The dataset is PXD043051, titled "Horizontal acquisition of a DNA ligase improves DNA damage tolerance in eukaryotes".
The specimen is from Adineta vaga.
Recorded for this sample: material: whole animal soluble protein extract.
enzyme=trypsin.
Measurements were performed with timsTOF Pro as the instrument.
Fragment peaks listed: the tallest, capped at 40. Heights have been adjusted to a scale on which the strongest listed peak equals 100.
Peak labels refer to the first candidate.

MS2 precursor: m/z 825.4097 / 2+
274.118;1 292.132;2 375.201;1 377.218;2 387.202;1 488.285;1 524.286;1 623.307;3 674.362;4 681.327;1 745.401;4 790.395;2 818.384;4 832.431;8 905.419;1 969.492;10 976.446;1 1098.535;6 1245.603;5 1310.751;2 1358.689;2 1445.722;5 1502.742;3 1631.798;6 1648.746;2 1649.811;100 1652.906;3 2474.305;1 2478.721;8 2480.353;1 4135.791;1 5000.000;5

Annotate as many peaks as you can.
y3 +AER = 375.201 | y4 +I = 488.285 | y5 +W = 674.362 | y6 +A = 745.401 | y7 +S = 832.431 | y8 +H = 969.492 | y9 +E = 1098.535 | y10 +F = 1245.603 | y10++ = 623.307 | y11 +I = 1358.689 | y12 +S = 1445.722 | y13 +G = 1502.742 | b3 +FGS = 292.132 | b6 +IFE = 681.327 | b7 +H = 818.384 | b8 +S = 905.419 | b9 +A = 976.446 | b3-H2O = 274.118 | b4-H2O = 387.202 | a7 = 790.395 | precursor = 1649.811

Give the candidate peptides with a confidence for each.
FGSIFEHSAWIAER (confident)

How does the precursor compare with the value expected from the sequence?
Calc. m/z 825.4072, error +3.1 ppm.

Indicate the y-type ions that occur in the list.
y3, y4, y5, y6, y7, y8, y9, y10, y11, y12 and y13.